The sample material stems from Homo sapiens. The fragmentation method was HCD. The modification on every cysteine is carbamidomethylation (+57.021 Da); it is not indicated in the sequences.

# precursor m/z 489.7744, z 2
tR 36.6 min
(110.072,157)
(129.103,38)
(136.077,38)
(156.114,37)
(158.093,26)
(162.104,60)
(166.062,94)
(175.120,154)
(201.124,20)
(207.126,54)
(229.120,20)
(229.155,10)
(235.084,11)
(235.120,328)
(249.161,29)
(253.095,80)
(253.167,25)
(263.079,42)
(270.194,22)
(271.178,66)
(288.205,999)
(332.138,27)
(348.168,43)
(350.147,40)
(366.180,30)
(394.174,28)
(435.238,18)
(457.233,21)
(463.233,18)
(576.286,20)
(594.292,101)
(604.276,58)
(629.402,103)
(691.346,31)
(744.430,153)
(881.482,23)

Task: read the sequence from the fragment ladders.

In neutral form, the 2+ precursor at m/z 489.7744 has a mass of 977.534 Da.

y series, read from the C-terminus, beginning at water plus a proton (19.018):
y1 175.120: +156.102 = R
y2 288.205: +113.085 = L/I
y ion 629.402: +341.197 = a gap that this step does not resolve
y ion 744.430: +115.028 = D
y ion 881.482: +137.052 = H
Whole peptide (MH+) minus the last y ion: 97.06 = P

b series, N-terminal end first, starting from the mass of a proton (1.007):
b2 235.120: +234.113 = perhaps A + Y, or F + S, or H + P (order unknown)
b3 350.147: +115.027 = D
b4 463.233: +113.086 = L/I
b6 691.346: +228.113 = perhaps D + L/I, or E + V, or M + P (order unknown)
The whole peptide (MH+ - H2O) lies 269.18 above the last b ion, matching perhaps L/I + R (order unknown)

That gives PHDL[gap 228.113]LR; these steps do not settle the rest. L = Leu or Ile.

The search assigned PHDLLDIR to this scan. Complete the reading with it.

LD accounts for the 228.113 gap (calc. 228.111).
The peptide's calculated mass is 977.529 Da.

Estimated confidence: near certain, 99%
Ion assignments: [(175.120, "y(1)"), (288.205, "y(2)"), (629.402, "y(5)"), (744.430, "y(6)"), (881.482, "y(7)"), (235.120, "b(2)"), (350.147, "b(3)"), (463.233, "b(4)"), (691.346, "b(6)"), (158.093, "y(1)-NH3"), (270.194, "y(2)-H2O"), (271.178, "y(2)-NH3"), (332.138, "b(3)-H2O"), (207.126, "a(2)"), (435.238, "a(4)"), (201.124, "internal DL-CO"), (229.120, "internal DL"), (253.095, "internal HD"), (366.180, "internal HDL"), (457.233, "internal DLLD"), (110.072, "imm(H)")]